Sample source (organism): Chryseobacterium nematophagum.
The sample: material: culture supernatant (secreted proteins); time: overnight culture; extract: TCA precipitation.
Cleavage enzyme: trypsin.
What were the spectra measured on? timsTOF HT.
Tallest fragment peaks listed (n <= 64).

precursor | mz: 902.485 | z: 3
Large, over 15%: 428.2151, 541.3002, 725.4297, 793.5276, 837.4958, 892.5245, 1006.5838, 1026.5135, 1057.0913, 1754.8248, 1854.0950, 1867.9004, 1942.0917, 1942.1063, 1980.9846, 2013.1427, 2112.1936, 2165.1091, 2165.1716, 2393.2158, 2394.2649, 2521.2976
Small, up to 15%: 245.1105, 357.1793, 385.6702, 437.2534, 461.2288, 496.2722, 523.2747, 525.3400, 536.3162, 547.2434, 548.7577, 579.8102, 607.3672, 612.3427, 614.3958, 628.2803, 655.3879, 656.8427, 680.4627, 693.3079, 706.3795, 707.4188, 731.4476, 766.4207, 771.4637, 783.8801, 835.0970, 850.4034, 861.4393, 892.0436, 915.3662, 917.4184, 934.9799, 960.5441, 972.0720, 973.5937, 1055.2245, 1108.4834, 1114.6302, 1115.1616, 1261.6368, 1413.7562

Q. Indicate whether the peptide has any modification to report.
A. No, nothing to report.

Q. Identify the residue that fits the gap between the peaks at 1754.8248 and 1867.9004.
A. It works out to 113.0756, which fits leucine or isoleucine (L/I) (residue mass 113.0841).

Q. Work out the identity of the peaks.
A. {"y3 +VYR": 437.2534, "y4 +V": 536.3162, "y5 +A": 607.3672, "y13^2+": 783.8801, "y15 +GM": 1754.8248, "y16 +L": 1867.9004, "y17 +I": 1980.9846, "y18^2+ +A": 1026.5135, "y19 +I": 2165.1091, "y21 +DI": 2393.2158, "y22 +Q": 2521.2976, "b4": 428.2151, "b5 +I": 541.3002, "b7 +IA": 725.4297, "b7-H2O": 707.4188, "int LQD": 357.1793}

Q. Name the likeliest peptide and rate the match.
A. ALQDIIAILGMEELSEEDKAVVYR
Certainty: near certain

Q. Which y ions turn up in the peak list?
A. y3, y4, y5, y13, y15, y16, y17, y18, y19, y21 and y22.